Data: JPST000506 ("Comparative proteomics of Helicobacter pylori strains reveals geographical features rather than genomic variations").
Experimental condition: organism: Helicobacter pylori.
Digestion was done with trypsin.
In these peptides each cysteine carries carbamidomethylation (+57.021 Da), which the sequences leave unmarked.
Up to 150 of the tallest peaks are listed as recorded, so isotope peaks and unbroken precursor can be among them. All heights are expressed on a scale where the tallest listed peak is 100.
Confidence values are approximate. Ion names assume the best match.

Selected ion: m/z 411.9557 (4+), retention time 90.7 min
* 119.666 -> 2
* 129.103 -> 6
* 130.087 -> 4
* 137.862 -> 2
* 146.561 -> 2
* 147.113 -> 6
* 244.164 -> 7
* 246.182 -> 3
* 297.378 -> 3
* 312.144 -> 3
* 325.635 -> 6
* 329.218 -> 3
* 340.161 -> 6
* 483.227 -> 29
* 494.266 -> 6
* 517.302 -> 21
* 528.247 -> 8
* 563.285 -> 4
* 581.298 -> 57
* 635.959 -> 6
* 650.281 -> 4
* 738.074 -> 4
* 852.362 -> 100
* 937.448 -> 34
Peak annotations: 147.113 y1, 246.182 y2, 494.266 y4, 581.298 y5, 340.161 b3, 852.362 b9, 483.227 b10^2, 129.103 y1-H2O, 130.087 y1-NH3, 329.218 y3-CH4SO, 517.302 y5-CH4SO, 563.285 y5-H2O
Plausible peptides:
- TTHSSHSGGLVSTM[+15.9949]VK 90%
PTMs: oxidation on M14; Chemical formula: C67H113N21O25S; Calculated mass: 1643.7937 Da; Explained intensity: 76%; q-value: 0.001; Precursor neutral mass: 1643.794 Da